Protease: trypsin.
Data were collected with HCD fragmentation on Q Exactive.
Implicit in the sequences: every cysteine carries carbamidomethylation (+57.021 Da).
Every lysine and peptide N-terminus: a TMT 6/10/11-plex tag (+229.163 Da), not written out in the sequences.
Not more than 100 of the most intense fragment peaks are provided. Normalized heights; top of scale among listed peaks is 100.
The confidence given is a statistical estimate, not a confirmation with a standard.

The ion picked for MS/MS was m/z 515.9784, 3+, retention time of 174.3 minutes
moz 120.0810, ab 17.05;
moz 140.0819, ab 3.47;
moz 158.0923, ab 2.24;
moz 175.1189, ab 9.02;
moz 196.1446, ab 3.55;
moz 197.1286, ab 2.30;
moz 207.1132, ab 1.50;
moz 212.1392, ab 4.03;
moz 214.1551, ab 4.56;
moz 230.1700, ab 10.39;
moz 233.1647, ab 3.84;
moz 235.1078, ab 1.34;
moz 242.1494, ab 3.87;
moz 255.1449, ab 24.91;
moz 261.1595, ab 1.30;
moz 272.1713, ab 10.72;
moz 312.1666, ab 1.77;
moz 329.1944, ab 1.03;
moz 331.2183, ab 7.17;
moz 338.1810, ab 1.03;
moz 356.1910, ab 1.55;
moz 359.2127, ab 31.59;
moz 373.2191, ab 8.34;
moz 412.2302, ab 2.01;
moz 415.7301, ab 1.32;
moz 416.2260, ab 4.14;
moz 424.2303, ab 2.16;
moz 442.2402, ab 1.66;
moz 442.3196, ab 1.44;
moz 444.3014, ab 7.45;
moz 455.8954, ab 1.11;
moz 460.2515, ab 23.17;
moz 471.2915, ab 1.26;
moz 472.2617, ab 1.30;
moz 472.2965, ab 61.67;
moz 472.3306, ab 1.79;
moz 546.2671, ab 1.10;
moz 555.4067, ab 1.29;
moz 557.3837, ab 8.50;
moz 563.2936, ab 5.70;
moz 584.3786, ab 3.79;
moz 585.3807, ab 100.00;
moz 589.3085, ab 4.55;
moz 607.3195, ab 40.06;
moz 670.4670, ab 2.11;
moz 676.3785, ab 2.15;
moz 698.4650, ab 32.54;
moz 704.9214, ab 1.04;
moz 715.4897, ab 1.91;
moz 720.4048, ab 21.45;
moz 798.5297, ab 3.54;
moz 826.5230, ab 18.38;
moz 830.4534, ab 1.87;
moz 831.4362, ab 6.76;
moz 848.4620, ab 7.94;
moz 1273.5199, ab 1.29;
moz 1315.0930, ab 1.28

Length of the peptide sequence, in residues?
11 residues.

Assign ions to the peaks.
175.1189 -> y(1) +R, 272.1713 -> y(2) +P, 373.2191 -> y(3) +T, 460.2515 -> y(4) +S, 607.3195 -> y(5) +F, 720.4048 -> y(6) +I, 848.4620 -> y(7) +Q, 359.2127 -> b(1) +E, 472.2965 -> b(2) +L, 585.3807 -> b(3) +L, 698.4650 -> b(4) +I, 826.5230 -> b(5) +Q, 158.0923 -> y(1)-NH3, 255.1449 -> y(2)-NH3, 356.1910 -> y(3)-NH3, 442.2402 -> y(4)-H2O, 589.3085 -> y(5)-H2O, 830.4534 -> y(7)-H2O, 831.4362 -> y(7)-NH3, 415.7301 -> y(7)-H2O^2, 416.2260 -> y(7)-NH3^2, 331.2183 -> a(1), 444.3014 -> a(2), 557.3837 -> a(3), 670.4670 -> a(4), 798.5297 -> a(5), 207.1132 -> int. FS-CO, 214.1551 -> int. IQ-CO, 233.1647 -> int. IF-CO, 235.1078 -> int. FS, 242.1494 -> int. IQ, 261.1595 -> int. IF, 120.0810 -> imm F, 230.1700 -> whole tag

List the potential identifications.
ELLIQIFSTPR
Probability: 0.99
Also possible: n/a

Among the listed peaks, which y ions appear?
y1, y2, y3, y4, y5, y6 and y7.

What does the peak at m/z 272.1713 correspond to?
The ion at m/z 272.1713 is y(2), corresponding to the last 2 residues (PR), charge 1+.

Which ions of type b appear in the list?
b1, b2, b3, b4 and b5.